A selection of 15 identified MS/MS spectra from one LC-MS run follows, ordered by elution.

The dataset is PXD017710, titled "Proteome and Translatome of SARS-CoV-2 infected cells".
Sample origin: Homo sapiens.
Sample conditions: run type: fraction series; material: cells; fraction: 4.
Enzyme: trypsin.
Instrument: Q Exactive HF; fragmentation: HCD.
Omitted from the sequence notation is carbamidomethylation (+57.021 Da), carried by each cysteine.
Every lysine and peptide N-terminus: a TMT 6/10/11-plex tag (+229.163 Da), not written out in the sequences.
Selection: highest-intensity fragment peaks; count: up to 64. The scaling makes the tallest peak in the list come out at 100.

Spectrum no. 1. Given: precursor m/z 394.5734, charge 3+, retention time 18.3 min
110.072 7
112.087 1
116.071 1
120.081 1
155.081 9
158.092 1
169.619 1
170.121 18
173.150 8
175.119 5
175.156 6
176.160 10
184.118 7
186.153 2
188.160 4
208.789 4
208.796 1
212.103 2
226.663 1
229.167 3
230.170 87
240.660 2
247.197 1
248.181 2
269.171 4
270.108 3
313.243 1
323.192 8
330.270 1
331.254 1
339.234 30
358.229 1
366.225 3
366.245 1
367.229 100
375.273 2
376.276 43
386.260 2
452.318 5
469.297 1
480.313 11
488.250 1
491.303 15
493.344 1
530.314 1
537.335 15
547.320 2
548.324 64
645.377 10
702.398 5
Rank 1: HIGPGDK
Estimated confidence: 99%
Competing matches: none in contention
Assignments:
* 376.276 = y1 +K
* 491.303 = y2 +D
* 548.324 = y3 +G
* 645.377 = y4 +P
* 323.192 = y4²⁺
* 702.398 = y5 +G
* 367.229 = b1 +H
* 184.118 = b1²⁺
* 480.313 = b2 +I
* 240.660 = b2²⁺
* 537.335 = b3 +G
* 269.171 = b3²⁺
* 530.314 = y3-H2O
* 339.234 = a1
* 452.318 = a2
* 155.081 = internal GP
* 212.103 = internal GPG
* 270.108 = internal PGD
* 110.072 = imm. H
* 230.170 = tag ion

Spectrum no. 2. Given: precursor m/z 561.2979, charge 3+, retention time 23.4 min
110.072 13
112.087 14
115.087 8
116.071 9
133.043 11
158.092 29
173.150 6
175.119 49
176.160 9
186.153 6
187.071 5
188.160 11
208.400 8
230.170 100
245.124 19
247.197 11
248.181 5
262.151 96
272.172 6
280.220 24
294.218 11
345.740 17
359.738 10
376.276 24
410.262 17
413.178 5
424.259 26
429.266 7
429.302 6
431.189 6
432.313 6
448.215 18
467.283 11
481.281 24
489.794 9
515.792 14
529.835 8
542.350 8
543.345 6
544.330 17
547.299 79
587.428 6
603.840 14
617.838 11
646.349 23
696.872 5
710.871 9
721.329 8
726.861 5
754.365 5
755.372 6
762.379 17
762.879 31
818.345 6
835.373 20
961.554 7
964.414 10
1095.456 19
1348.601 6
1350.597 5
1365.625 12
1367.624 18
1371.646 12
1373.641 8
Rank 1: KMENCLGESR
Estimated confidence: 99%
Competing matches: none in contention
Assignments:
* 175.119 = y1 +R
* 262.151 = y2 +S
* 448.215 = y4 +GE
* 721.329 = y6 +CL
* 835.373 = y7 +N
* 964.414 = y8 +E
* 1095.456 = y9 +M
* 587.428 = b1 +K
* 294.218 = b1²⁺
* 359.738 = b2²⁺ +M
* 424.259 = b3²⁺ +E
* 961.554 = b4 +N
* 481.281 = b4²⁺
* 617.838 = b6²⁺ +CL
* 646.349 = b7²⁺ +G
* 710.871 = b8²⁺ +E
* 158.092 = y1-NH3
* 245.124 = y2-NH3
* 431.189 = y4-NH3
* 818.345 = y7-NH3
* 112.087 = imm. R-NH3
* 133.043 = imm. C(cam)
* 230.170 = tag ion

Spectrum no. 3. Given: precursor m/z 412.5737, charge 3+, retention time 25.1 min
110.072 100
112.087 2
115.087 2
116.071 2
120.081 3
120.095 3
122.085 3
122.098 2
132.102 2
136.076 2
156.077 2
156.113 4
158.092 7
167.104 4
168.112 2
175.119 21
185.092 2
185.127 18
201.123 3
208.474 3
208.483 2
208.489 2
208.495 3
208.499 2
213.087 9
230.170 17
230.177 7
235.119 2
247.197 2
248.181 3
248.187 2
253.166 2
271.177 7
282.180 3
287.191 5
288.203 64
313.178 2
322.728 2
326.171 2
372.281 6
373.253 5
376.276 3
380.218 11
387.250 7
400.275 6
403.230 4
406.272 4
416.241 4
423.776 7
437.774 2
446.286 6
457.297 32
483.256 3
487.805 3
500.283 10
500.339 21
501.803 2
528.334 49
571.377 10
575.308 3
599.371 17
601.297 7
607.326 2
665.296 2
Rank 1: GLGAAHPDLR
Estimated confidence: 99%
Competing matches: none in contention
Assignments:
* 175.119 = y1 +R
* 288.203 = y2 +L
* 403.230 = y3 +D
* 500.283 = y4 +P
* 287.191 = b1 +G
* 400.275 = b2 +L
* 457.297 = b3 +G
* 528.334 = b4 +A
* 599.371 = b5 +A
* 158.092 = y1-NH3
* 271.177 = y2-NH3
* 483.256 = y4-NH3
* 372.281 = a2
* 500.339 = a4
* 571.377 = a5
* 185.092 = internal PD-CO
* 213.087 = internal PD
* 235.119 = internal HP
* 326.171 = internal PDL
* 110.072 = imm. H
* 112.087 = imm. R-NH3
* 230.170 = tag ion

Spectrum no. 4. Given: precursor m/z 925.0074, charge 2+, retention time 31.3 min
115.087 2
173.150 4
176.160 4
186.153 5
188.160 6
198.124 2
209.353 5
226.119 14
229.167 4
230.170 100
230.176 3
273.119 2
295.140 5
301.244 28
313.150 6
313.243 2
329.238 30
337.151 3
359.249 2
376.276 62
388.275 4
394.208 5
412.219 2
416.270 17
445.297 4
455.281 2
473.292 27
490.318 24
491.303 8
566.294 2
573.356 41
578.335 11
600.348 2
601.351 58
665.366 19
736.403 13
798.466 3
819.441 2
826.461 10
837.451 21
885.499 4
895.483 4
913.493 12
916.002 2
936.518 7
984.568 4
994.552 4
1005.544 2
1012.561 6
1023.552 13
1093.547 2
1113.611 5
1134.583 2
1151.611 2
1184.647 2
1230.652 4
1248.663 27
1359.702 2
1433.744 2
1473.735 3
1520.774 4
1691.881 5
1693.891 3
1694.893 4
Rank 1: VSGQPQSVTASSDK
Estimated confidence: 99%
Competing matches: none in contention
Assignments:
* 376.276 = y1 +K
* 491.303 = y2 +D
* 578.335 = y3 +S
* 665.366 = y4 +S
* 736.403 = y5 +A
* 837.451 = y6 +T
* 936.518 = y7 +V
* 1023.552 = y8 +S
* 1151.611 = y9 +Q
* 1248.663 = y10 +P
* 1433.744 = y12 +GQ
* 1520.774 = y13 +S
* 329.238 = b1 +V
* 416.270 = b2 +S
* 473.292 = b3 +G
* 601.351 = b4 +Q
* 826.461 = b6 +PQ
* 913.493 = b7 +S
* 1012.561 = b8 +V
* 1113.611 = b9 +T
* 1184.647 = b10 +A
* 1473.735 = b13 +SSD
* 359.249 = y1-NH3
* 819.441 = y6-H2O
* 1005.544 = y8-H2O
* 1134.583 = y9-NH3
* 1230.652 = y10-H2O
* 1359.702 = y11-NH3
* 455.281 = b3-H2O
* 895.483 = b7-H2O
* 994.552 = b8-H2O
* 301.244 = a1
* 388.275 = a2
* 445.297 = a3
* 573.356 = a4
* 798.466 = a6
* 885.499 = a7
* 984.568 = a8
* 916.002 = parent-H2O²⁺
* 198.124 = internal QP-CO
* 226.119 = internal QP
* 273.119 = internal SGQ
* 295.140 = internal PQS-H2O
* 313.150 = internal PQS
* 412.219 = internal PQSV
* 230.170 = tag ion

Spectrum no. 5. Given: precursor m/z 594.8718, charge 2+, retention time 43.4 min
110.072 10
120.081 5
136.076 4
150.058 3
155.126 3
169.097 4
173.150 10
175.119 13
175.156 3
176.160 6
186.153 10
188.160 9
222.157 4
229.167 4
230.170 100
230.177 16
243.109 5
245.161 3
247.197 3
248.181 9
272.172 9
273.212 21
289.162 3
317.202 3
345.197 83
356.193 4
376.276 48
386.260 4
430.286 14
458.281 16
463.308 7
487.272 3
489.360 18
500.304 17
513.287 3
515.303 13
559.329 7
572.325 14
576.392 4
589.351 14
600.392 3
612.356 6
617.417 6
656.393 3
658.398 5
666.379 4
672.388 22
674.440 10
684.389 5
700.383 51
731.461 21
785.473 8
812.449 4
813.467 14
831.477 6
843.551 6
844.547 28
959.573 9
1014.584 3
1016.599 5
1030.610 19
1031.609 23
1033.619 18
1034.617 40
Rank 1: DLGGQIK
Estimated confidence: 99%
Competing matches: none in contention
Assignments:
* 376.276 = y1 +K
* 489.360 = y2 +I
* 617.417 = y3 +Q
* 674.440 = y4 +G
* 731.461 = y5 +G
* 844.547 = y6 +L
* 345.197 = b1 +D
* 458.281 = b2 +L
* 515.303 = b3 +G
* 572.325 = b4 +G
* 700.383 = b5 +Q
* 813.467 = b6 +I
* 600.392 = y3-NH3
* 317.202 = a1
* 430.286 = a2
* 672.388 = a5
* 785.473 = a6
* 243.109 = internal GGQ
* 356.193 = internal LGGQ
* 230.170 = tag ion

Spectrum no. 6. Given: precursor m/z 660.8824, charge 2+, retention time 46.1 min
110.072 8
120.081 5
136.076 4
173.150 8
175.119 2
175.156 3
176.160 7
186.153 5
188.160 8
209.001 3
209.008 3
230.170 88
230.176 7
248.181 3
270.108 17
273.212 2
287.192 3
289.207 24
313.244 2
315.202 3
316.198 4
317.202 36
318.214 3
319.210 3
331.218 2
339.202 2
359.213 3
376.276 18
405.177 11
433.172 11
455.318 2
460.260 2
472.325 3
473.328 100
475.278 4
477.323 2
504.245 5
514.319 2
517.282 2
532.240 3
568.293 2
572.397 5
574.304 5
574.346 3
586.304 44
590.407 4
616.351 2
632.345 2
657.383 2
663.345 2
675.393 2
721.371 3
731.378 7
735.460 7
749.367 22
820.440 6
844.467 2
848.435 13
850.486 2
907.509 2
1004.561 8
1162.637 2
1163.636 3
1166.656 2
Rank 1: SPGDYVPK
Estimated confidence: 99%
Competing matches: none in contention
Assignments:
* 376.276 = y1 +K
* 473.328 = y2 +P
* 572.397 = y3 +V
* 735.460 = y4 +Y
* 850.486 = y5 +D
* 907.509 = y6 +G
* 1004.561 = y7 +P
* 317.202 = b1 +S
* 586.304 = b4 +PGD
* 749.367 = b5 +Y
* 848.435 = b6 +V
* 455.318 = y2-H2O
* 568.293 = b4-H2O
* 289.207 = a1
* 721.371 = a5
* 820.440 = a6
* 270.108 = internal PGD
* 433.172 = internal PGDY
* 532.240 = internal PGDYV
* 136.076 = imm. Y
* 230.170 = tag ion
Probable second peptide in the scan: ETGVDLTK, 2+, precursor 660.89. Ions: b2 460.260, y2 477.323, b3 517.282, y3 590.407, b4 616.351, b5 731.378, b6 844.467

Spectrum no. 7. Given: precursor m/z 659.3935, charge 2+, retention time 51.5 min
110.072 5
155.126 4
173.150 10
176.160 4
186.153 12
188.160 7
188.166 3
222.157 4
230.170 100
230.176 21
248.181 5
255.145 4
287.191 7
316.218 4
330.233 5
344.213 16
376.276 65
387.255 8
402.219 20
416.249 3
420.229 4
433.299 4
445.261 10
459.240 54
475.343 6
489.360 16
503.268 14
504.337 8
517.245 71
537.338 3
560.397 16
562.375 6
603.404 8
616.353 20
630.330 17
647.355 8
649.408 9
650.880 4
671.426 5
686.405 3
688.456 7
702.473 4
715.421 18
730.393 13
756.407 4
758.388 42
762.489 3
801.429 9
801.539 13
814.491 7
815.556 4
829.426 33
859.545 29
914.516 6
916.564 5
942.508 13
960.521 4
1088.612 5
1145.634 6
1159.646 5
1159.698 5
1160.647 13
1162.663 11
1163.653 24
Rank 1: NDPLSSVK
Estimated confidence: 98%
Competing matches: none in contention
Assignments:
* 376.276 = y1 +K
* 475.343 = y2 +V
* 562.375 = y3 +S
* 649.408 = y4 +S
* 762.489 = y5 +L
* 859.545 = y6 +P
* 344.213 = b1 +N
* 459.240 = b2 +D
* 756.407 = b5 +PLS
* 942.508 = b7 +SV
* 316.218 = a1
* 914.516 = a7
* 650.880 = parent-NH3²⁺
* 230.170 = tag ion
Probable second peptide in the scan: GDDLQAIK, 2+, precursor 659.39. Ions: b2 402.219, y2 489.360, b3 517.245, y3 560.397, b4 630.330, y4 688.456, b5 758.388, y5 801.539, b6 829.426, y6 916.564

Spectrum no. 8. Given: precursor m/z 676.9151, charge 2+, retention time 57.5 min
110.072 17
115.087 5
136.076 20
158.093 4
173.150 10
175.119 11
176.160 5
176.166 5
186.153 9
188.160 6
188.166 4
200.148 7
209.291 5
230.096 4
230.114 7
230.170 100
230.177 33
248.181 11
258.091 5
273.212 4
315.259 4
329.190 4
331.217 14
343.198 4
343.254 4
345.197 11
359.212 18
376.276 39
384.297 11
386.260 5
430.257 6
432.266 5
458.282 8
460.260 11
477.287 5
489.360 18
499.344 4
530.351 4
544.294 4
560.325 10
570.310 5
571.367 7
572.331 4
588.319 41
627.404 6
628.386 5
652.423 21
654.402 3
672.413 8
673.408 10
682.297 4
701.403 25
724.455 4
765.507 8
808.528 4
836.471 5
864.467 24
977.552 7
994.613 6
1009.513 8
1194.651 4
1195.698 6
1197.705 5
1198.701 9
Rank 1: ETQIYIK
Estimated confidence: 99%
Competing matches: none in contention
Assignments:
* 376.276 = y1 +K
* 489.360 = y2 +I
* 652.423 = y3 +Y
* 765.507 = y4 +I
* 994.613 = y6 +TQ
* 359.212 = b1 +E
* 460.260 = b2 +T
* 588.319 = b3 +Q
* 701.403 = b4 +I
* 864.467 = b5 +Y
* 977.552 = b6 +I
* 570.310 = b3-H2O
* 331.217 = a1
* 432.266 = a2
* 560.325 = a3
* 673.408 = a4
* 836.471 = a5
* 343.198 = internal TQI
* 136.076 = imm. Y
* 230.170 = tag ion
Probable second peptide in the scan: DLLTPCYSR, 2+, precursor 677.36. Ions: y1 175.119, b2 458.282, b3 571.367, b4 672.413, y5 682.297, y8 1009.513

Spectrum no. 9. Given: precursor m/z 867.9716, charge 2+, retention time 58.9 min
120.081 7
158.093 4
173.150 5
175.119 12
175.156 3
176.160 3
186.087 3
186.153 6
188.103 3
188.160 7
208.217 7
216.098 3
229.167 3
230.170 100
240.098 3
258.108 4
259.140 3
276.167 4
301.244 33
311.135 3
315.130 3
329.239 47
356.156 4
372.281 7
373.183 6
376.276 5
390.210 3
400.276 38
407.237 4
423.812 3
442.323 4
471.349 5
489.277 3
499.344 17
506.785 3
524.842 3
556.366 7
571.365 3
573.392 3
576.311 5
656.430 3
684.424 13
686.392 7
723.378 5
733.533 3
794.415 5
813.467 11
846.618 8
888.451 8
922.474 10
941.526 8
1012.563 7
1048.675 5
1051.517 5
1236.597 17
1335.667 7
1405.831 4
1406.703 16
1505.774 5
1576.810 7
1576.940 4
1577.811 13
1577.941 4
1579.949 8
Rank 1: VAVGQEQAFSVNTR
Estimated confidence: 99%
Competing matches: none in contention
Assignments:
* 175.119 = y1 +R
* 276.167 = y2 +T
* 390.210 = y3 +N
* 489.277 = y4 +V
* 576.311 = y5 +S
* 723.378 = y6 +F
* 794.415 = y7 +A
* 922.474 = y8 +Q
* 1051.517 = y9 +E
* 1236.597 = y11 +GQ
* 1335.667 = y12 +V
* 1406.703 = y13 +A
* 329.239 = b1 +V
* 400.276 = b2 +A
* 499.344 = b3 +V
* 556.366 = b4 +G
* 684.424 = b5 +Q
* 813.467 = b6 +E
* 941.526 = b7 +Q
* 1012.563 = b8 +A
* 158.093 = y1-NH3
* 259.140 = y2-NH3
* 373.183 = y3-NH3
* 301.244 = a1
* 372.281 = a2
* 471.349 = a3
* 656.430 = a5
* 186.087 = internal GQ
* 188.103 = internal NT-CO
* 216.098 = internal NT
* 240.098 = internal QE-H2O
* 258.108 = internal QE
* 315.130 = internal GQE
* 120.081 = imm. F
* 230.170 = tag ion

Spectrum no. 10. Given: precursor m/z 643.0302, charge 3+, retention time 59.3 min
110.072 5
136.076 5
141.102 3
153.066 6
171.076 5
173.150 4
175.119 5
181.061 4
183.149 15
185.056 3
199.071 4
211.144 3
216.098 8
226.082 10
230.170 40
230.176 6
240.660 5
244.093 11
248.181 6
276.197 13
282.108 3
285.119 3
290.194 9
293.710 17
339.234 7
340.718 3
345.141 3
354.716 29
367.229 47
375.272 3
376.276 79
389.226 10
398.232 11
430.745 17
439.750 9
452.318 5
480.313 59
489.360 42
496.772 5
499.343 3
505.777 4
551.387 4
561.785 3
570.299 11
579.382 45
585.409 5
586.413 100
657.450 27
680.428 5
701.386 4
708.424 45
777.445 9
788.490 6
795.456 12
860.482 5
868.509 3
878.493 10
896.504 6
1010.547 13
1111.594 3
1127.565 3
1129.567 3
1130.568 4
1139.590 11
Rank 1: HLVESTNEMAPLK
Estimated confidence: 99%
Competing matches: none in contention
Assignments:
* 376.276 = y1 +K
* 489.360 = y2 +L
* 586.413 = y3 +P
* 293.710 = y3²⁺
* 657.450 = y4 +A
* 788.490 = y5 +M
* 367.229 = b1 +H
* 480.313 = b2 +L
* 240.660 = b2²⁺
* 579.382 = b3 +V
* 290.194 = b3²⁺
* 708.424 = b4 +E
* 354.716 = b4²⁺
* 795.456 = b5 +S
* 398.232 = b5²⁺
* 896.504 = b6 +T
* 1010.547 = b7 +N
* 505.777 = b7²⁺
* 1139.590 = b8 +E
* 570.299 = b8²⁺
* 777.445 = b5-H2O
* 389.226 = b5-H2O²⁺
* 878.493 = b6-H2O
* 439.750 = b6-H2O²⁺
* 496.772 = b7-H2O²⁺
* 561.785 = b8-NH3²⁺
* 339.234 = a1
* 452.318 = a2
* 551.387 = a3
* 680.428 = a4
* 868.509 = a6
* 1111.594 = a8
* 183.149 = internal PL-CO
* 211.144 = internal PL
* 216.098 = internal TN
* 226.082 = internal NE-H2O
* 244.093 = internal NE
* 345.141 = internal TNE
* 110.072 = imm. H
* 230.170 = tag ion

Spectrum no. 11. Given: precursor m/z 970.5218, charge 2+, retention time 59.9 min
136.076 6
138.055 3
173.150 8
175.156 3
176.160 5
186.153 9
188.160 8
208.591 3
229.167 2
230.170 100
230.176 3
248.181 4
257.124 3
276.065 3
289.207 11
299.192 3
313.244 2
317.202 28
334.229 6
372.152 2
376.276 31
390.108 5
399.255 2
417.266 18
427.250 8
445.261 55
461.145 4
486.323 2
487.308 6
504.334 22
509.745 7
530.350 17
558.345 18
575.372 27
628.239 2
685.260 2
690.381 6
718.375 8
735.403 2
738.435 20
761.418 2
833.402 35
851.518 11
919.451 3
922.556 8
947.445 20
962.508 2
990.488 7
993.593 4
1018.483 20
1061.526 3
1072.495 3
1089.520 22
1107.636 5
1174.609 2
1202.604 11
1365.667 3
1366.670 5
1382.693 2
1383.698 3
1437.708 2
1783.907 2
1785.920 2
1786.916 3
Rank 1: SQICDNAALYAQK
Estimated confidence: 99%
Competing matches: none in contention
Assignments:
* 376.276 = y1 +K
* 504.334 = y2 +Q
* 575.372 = y3 +A
* 738.435 = y4 +Y
* 851.518 = y5 +L
* 922.556 = y6 +A
* 993.593 = y7 +A
* 1107.636 = y8 +N
* 1382.693 = y10 +CD
* 317.202 = b1 +S
* 445.261 = b2 +Q
* 558.345 = b3 +I
* 718.375 = b4 +C
* 833.402 = b5 +D
* 947.445 = b6 +N
* 1018.483 = b7 +A
* 1089.520 = b8 +A
* 1202.604 = b9 +L
* 1365.667 = b10 +Y
* 486.323 = y2-H2O
* 487.308 = y2-NH3
* 427.250 = b2-H2O
* 1072.495 = b8-NH3
* 289.207 = a1
* 417.266 = a2
* 530.350 = a3
* 690.381 = a4
* 919.451 = a6
* 990.488 = a7
* 1061.526 = a8
* 1174.609 = a9
* 257.124 = internal NAA
* 276.065 = internal CD
* 372.152 = internal DNAA
* 390.108 = internal CDN
* 461.145 = internal CDNA
* 136.076 = imm. Y
* 230.170 = tag ion
* 1366.670 = b10 isotope
* 1383.698 = y10 isotope

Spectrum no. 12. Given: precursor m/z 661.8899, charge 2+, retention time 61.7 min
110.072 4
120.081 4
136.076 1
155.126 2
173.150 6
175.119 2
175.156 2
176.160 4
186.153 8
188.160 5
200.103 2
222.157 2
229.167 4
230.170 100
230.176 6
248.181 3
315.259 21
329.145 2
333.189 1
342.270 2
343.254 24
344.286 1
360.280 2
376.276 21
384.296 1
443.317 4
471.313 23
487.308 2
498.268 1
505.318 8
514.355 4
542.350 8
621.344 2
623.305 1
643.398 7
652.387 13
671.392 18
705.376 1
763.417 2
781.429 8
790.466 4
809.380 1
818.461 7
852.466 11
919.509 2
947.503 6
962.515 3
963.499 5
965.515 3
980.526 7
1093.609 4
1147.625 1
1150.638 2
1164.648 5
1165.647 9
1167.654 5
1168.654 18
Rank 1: IQAEFEK
Estimated confidence: 99%
Competing matches: none in contention
Assignments:
* 376.276 = y1 +K
* 505.318 = y2 +E
* 652.387 = y3 +F
* 781.429 = y4 +E
* 852.466 = y5 +A
* 980.526 = y6 +Q
* 343.254 = b1 +I
* 471.313 = b2 +Q
* 542.350 = b3 +A
* 671.392 = b4 +E
* 818.461 = b5 +F
* 947.503 = b6 +E
* 487.308 = y2-H2O
* 763.417 = y4-H2O
* 962.515 = y6-H2O
* 963.499 = y6-NH3
* 315.259 = a1
* 443.317 = a2
* 514.355 = a3
* 643.398 = a4
* 790.466 = a5
* 919.509 = a6
* 200.103 = internal QA
* 329.145 = internal QAE
* 120.081 = imm. F
* 230.170 = tag ion

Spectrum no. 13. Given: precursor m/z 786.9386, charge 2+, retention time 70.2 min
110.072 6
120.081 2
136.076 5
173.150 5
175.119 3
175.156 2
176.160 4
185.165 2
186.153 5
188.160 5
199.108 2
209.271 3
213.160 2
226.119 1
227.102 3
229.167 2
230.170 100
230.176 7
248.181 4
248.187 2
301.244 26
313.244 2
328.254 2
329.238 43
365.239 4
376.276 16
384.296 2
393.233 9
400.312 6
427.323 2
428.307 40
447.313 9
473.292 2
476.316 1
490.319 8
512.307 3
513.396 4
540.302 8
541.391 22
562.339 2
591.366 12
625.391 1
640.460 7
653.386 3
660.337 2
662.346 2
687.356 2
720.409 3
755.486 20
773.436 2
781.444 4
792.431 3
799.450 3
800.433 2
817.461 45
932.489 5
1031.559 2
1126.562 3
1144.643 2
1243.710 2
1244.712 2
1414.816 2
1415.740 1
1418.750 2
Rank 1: YFLQTEDAK
Estimated confidence: 90%
Competing matches: none in contention
Assignments:
* 376.276 = y1 +K
* 447.313 = y2 +A
* 562.339 = y3 +D
* 792.431 = y5 +TE
* 393.233 = b1 +Y
* 540.302 = b2 +F
* 653.386 = b3 +L
* 781.444 = b4 +Q
* 1126.562 = b7 +TED
* 365.239 = a1
* 512.307 = a2
* 625.391 = a3
* 120.081 = imm. F
* 136.076 = imm. Y
* 230.170 = tag ion
Probable second peptide in the scan: VVIVDPETNK, 2+, precursor 786.47. Ions: b2 428.307, y2 490.319, b3 541.391, y3 591.366, b4 640.460, y4 720.409, b5 755.486, y5 817.461, y6 932.489, y7 1031.559, y8 1144.643, y9 1243.710

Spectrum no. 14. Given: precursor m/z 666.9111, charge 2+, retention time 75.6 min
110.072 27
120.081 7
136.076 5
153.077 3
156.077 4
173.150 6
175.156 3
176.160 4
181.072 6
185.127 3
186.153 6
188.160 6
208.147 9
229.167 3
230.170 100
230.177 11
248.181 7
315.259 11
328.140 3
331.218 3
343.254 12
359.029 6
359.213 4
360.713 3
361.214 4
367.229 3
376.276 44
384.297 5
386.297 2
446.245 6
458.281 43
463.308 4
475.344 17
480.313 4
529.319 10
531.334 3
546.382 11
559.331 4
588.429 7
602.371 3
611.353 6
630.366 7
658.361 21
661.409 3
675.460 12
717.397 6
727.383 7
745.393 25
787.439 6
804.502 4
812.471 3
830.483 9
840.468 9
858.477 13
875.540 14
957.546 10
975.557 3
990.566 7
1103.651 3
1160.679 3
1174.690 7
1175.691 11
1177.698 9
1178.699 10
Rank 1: LDAESLVK
Estimated confidence: 99%
Competing matches: none in contention
Assignments:
* 376.276 = y1 +K
* 475.344 = y2 +V
* 588.429 = y3 +L
* 675.460 = y4 +S
* 804.502 = y5 +E
* 875.540 = y6 +A
* 990.566 = y7 +D
* 343.254 = b1 +L
* 458.281 = b2 +D
* 529.319 = b3 +A
* 658.361 = b4 +E
* 745.393 = b5 +S
* 858.477 = b6 +L
* 957.546 = b7 +V
* 727.383 = b5-H2O
* 840.468 = b6-H2O
* 315.259 = a1
* 630.366 = a4
* 717.397 = a5
* 830.483 = a6
* 230.170 = tag ion

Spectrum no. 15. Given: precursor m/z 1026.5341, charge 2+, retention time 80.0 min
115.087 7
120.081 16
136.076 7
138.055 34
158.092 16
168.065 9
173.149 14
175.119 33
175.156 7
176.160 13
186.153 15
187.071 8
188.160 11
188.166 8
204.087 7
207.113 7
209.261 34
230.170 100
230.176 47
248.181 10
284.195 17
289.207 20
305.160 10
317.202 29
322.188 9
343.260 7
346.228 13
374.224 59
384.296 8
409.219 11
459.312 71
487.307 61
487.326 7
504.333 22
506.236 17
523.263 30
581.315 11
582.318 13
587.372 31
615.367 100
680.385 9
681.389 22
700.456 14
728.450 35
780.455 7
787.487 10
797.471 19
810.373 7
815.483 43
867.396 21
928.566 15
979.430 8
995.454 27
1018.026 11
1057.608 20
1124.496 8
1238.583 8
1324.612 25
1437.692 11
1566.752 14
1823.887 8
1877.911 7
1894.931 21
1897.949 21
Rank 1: SGLQLSLEQGTGENSFR
Estimated confidence: 99%
Competing matches: none in contention
Assignments:
* 175.119 = y1 +R
* 322.188 = y2 +F
* 409.219 = y3 +S
* 523.263 = y4 +N
* 810.373 = y7 +TGE
* 867.396 = y8 +G
* 995.454 = y9 +Q
* 1124.496 = y10 +E
* 1324.612 = y12 +SL
* 1437.692 = y13 +L
* 317.202 = b1 +S
* 374.224 = b2 +G
* 487.307 = b3 +L
* 615.367 = b4 +Q
* 728.450 = b5 +L
* 815.483 = b6 +S
* 928.566 = b7 +L
* 1057.608 = b8 +E
* 158.092 = y1-NH3
* 305.160 = y2-NH3
* 506.236 = y4-NH3
* 797.471 = b6-H2O
* 289.207 = a1
* 346.228 = a2
* 459.312 = a3
* 587.372 = a4
* 700.456 = a5
* 787.487 = a6
* 1018.026 = parent-NH3²⁺
* 187.071 = internal GE
* 120.081 = imm. F
* 230.170 = tag ion